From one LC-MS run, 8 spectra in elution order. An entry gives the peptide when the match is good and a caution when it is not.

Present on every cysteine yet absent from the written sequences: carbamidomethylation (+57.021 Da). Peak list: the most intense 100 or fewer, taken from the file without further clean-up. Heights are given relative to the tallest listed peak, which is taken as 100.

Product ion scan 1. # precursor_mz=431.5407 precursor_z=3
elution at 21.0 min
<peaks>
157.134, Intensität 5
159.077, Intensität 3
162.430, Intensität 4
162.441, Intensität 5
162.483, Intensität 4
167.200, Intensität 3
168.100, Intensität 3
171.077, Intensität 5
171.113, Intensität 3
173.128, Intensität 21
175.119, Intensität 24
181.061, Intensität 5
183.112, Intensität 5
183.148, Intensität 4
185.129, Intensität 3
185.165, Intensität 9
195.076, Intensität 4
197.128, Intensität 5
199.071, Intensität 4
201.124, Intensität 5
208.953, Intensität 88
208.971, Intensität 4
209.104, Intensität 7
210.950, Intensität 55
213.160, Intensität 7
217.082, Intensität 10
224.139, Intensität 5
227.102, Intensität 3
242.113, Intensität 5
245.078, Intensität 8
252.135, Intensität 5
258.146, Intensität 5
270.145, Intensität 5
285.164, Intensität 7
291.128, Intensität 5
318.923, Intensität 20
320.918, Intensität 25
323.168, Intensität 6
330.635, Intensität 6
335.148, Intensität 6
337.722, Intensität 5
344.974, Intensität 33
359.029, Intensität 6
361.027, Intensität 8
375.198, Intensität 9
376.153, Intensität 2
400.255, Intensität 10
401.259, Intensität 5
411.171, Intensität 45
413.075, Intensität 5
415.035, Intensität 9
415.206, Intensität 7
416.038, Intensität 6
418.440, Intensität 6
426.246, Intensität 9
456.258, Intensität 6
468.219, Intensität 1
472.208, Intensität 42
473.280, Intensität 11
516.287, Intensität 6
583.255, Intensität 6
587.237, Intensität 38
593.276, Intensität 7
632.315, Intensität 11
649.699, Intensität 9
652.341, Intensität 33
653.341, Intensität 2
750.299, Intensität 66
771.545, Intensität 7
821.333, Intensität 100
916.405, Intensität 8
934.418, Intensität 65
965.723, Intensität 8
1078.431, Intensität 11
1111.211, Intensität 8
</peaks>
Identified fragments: y1 +R at 175.119, y2 +C at 335.148, y3 +H at 472.208, y4 +D at 587.237, y5 +Y at 750.299, y6 +A at 821.333, y6++ at 411.171, y7 +I at 934.418, b2 +AS at 159.077, y7-H2O at 916.405, b3-H2O at 242.113, internal-IA-CO at 157.134, internal-TV-CO at 173.128, internal-TV-H2O at 183.112, internal-IA at 185.129, internal-VI-CO at 185.165, internal-TV at 201.124, internal-VI at 213.160
Proposed peptide: ASTVIAYDHCR - 99%
Backbone bonds with an ion: 8 of 10

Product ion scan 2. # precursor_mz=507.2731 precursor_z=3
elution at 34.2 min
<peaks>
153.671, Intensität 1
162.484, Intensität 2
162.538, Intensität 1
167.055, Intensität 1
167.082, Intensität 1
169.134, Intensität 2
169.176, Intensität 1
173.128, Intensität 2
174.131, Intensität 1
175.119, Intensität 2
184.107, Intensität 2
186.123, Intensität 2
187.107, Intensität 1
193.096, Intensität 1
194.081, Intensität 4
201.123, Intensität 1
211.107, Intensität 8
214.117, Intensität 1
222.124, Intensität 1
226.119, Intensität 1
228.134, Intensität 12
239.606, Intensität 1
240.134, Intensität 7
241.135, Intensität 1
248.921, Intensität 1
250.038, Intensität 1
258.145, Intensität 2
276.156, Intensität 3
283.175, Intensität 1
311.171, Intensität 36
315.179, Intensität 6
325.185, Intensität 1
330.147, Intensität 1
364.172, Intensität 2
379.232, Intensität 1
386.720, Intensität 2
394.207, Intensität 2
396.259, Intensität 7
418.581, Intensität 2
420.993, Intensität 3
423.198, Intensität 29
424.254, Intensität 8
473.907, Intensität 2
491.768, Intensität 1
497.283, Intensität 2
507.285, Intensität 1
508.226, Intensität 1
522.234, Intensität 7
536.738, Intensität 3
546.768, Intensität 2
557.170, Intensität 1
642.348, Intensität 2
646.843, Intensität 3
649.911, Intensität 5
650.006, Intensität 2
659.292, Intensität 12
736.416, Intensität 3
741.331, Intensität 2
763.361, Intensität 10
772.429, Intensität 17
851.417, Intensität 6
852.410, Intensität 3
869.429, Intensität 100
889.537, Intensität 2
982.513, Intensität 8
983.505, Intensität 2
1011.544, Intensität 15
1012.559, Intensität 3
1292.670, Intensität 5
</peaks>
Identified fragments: y4 at 522.234, y5 +H at 659.292, y5++ at 330.147, y7 +PI at 869.429, y8 +I at 982.513, y11 +PNV at 1292.670, y11++ at 646.843, b2 +VQ at 228.134, b3 +P at 325.185, y7-H2O at 851.417, b2-NH3 at 211.107, internal-NV-CO at 186.123, internal-NV at 214.117, internal-QP at 226.119, internal-PNV at 311.171, internal-PNVI at 424.254
Proposed peptide: VQPNVIPIHCTNK - 99%
Backbone bonds with an ion: 6 of 12

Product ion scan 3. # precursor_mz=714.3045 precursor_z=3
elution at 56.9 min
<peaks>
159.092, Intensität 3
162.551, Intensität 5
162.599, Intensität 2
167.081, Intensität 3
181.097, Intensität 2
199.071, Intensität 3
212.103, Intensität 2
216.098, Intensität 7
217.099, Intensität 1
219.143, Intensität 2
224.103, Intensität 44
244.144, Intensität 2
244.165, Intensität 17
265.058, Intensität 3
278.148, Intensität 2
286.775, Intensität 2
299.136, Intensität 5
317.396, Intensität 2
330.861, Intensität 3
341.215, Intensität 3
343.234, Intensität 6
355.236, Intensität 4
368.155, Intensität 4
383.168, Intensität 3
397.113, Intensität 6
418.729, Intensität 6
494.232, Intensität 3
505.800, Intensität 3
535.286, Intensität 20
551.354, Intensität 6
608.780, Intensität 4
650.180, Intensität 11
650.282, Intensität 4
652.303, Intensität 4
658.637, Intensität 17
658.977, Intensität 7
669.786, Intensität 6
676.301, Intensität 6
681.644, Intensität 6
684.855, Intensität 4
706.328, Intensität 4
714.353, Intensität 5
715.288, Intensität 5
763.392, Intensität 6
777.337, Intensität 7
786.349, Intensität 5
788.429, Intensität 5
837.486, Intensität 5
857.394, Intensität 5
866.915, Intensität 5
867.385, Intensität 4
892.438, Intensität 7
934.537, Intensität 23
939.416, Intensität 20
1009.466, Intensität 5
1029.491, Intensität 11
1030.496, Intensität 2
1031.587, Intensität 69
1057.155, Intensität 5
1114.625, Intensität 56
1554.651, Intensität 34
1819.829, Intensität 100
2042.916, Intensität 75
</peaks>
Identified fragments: y5 at 535.286, y7 +VE at 763.392, y8 +E at 892.438, y9 +H at 1029.491, y16++ at 866.915, y17 +S at 1819.829, y19+++ +PG at 658.637, b2 +S[Phospho]P at 265.058, y14-NH3++ at 786.349, b2-H3PO4 at 167.081, b3-H3PO4 at 224.103, b5-H3PO4 at 368.155, b18-H3PO4++ at 867.385, p-H3PO4+++ at 681.644, internal-PGSG at 299.136, imm W at 159.092, y19+++ 13C at 658.977, y9 13C at 1030.496
Proposed peptide: S[Phospho]PGSGSQASSWHEVEPAGYK - 90%
Backbone bonds with an ion: 8 of 19
Source protein: Nuclear factor 1 (nfia, A0A6P6J3R0)

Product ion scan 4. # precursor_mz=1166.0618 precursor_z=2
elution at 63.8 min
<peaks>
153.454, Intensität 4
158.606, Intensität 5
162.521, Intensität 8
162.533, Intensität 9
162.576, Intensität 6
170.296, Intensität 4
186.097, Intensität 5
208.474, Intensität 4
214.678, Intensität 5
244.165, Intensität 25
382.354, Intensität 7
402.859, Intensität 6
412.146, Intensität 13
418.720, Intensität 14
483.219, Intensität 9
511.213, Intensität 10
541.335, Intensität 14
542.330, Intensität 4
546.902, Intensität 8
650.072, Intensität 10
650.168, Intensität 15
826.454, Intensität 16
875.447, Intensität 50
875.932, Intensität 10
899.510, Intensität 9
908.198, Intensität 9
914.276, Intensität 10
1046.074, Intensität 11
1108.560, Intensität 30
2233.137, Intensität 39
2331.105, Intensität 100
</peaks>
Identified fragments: y2 +PK at 244.165, y5 +PTV at 541.335, y16++ at 875.447, b4 at 412.146, b5 +V at 511.213, y16-H3PO4++ at 826.454, a5 at 483.219, p at 2331.105
Proposed peptide: [Gln->pyro-Glu]-QGQDVAPPPNPGPQRTS[Phospho]PTVPK - 50%; [Gln->pyro-Glu]-QGQDVAPPPNPGPQRT[Phospho]SPTVPK - 10%

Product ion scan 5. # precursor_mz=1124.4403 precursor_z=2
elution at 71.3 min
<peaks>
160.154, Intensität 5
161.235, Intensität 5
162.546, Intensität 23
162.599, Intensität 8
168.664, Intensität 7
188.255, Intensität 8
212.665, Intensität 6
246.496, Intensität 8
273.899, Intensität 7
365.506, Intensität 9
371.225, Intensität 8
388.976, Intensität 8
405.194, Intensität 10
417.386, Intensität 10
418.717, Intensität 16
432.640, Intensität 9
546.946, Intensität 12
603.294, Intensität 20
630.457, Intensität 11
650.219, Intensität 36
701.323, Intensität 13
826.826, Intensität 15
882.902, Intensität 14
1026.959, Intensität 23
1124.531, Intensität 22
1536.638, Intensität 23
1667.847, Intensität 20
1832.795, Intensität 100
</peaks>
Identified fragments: y3 +EEK at 405.194, y5 +PT at 603.294, y14 at 1536.638, y17-H3PO4++ at 882.902, b7-H3PO4 at 701.323
Proposed peptide: FAS[Phospho]PTQSGPTSSSYS[Phospho]PTEEK - 45%; FAS[Phospho]PTQSGPTSSS[Phospho]YSPTEEK - 5%

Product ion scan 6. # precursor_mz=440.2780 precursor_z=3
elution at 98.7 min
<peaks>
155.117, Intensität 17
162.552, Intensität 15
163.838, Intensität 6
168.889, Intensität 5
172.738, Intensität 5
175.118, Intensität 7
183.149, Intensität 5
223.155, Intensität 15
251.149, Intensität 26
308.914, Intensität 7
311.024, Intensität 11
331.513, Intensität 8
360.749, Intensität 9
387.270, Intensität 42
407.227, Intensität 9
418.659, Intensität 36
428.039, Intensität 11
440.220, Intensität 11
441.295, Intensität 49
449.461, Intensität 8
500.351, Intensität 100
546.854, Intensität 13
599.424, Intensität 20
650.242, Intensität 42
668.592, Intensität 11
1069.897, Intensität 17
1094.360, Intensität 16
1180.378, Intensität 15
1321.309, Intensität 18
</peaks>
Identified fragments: y1 +R at 175.118, y3 +LV at 387.270, y4 +I at 500.351, y5 +V at 599.424, b2 +HI at 251.149, a2 at 223.155
Proposed peptide: HIPSLATVILVR - 90%
Backbone bonds with an ion: 5 of 11

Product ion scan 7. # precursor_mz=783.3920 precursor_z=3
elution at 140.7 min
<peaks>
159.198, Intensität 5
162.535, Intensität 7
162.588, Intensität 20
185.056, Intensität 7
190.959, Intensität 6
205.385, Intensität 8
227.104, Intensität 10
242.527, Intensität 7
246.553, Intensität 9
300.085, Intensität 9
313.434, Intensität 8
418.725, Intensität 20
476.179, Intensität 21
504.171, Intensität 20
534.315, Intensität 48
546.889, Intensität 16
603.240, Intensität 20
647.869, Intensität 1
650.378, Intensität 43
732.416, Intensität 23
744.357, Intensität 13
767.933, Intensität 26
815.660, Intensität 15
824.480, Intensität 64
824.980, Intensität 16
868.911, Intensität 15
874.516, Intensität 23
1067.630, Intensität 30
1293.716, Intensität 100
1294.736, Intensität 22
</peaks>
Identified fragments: y10 at 1067.630, y10++ at 534.315, y12 +PE at 1293.716, y14++ +GL at 732.416, y15++ +A at 767.933, y16++ +L at 824.480, b2-H3PO4 at 185.056, b3-H3PO4 at 300.085, b5-H3PO4 at 504.171, b6-H3PO4 at 603.240, internal-PE at 227.104, y16++ 13C at 824.980
Proposed peptide: S[Phospho]DDGFVLAGLPEPPKPVAPSFK - 90%
Backbone bonds with an ion: 5 of 21

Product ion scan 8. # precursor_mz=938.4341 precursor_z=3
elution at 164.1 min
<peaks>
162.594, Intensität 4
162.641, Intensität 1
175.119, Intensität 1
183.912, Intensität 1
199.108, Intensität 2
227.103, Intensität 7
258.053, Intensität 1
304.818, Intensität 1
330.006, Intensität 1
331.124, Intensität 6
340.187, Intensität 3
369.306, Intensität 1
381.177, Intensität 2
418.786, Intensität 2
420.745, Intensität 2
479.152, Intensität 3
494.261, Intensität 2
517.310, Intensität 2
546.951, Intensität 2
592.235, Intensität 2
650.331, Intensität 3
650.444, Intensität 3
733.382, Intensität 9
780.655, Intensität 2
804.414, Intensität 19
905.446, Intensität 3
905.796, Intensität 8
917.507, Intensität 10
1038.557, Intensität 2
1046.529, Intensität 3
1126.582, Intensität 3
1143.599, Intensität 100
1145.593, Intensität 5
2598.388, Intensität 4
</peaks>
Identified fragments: y1 +R at 175.119, y4 +TLQ at 517.310, y6 +SE at 733.382, y7 +A at 804.414, y8 +I at 917.507, y9 +E at 1046.529, y10 +P at 1143.599, b4 at 479.152, b5 +I at 592.235, y10-NH3 at 1126.582, b4-H3PO4 at 381.177, b5-H3PO4 at 494.261, internal-PE-CO at 199.108, internal-PE at 227.103, internal-SQD at 331.124, internal-IPE at 340.187
Proposed peptide: S[Phospho]PDVISSASTAMSQDIPEIASETLQR - 90%
Backbone bonds with an ion: 9 of 25

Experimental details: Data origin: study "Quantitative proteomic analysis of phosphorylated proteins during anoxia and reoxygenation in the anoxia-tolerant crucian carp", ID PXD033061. Source species: Carassius carassius. Recorded for this sample: material: brain; extract: phosphopeptides (TiO2 enrichment). Digestion was done with trypsin. Instrument used: Q Exactive.